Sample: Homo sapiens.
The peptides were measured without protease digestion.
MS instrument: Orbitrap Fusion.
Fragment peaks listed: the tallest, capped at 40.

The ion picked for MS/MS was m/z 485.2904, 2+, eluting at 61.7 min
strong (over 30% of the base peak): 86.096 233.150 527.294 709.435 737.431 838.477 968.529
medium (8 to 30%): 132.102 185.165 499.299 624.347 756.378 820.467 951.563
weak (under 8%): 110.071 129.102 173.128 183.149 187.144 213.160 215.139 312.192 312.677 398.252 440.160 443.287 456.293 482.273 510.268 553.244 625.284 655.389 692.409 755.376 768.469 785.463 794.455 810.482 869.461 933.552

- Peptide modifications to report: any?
  No reportable modification.

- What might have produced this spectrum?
  1. RALGEPITL: 0.90
2. RPTTAPITI: 0.10
More than one peptide fits the precursor and some of the fragments.

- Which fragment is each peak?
  L/I immonium 86.096, y1 132.102, y2-H2O 215.139, y2 233.150, int(PIT) 312.192, b6++ 312.677, b4 398.252, y4 443.287, a5 499.299, b5-NH3 510.268, b5 527.294, b6 624.347, a7 709.435, b7 737.431, a8 810.482, b8-H2O 820.467, b8 838.477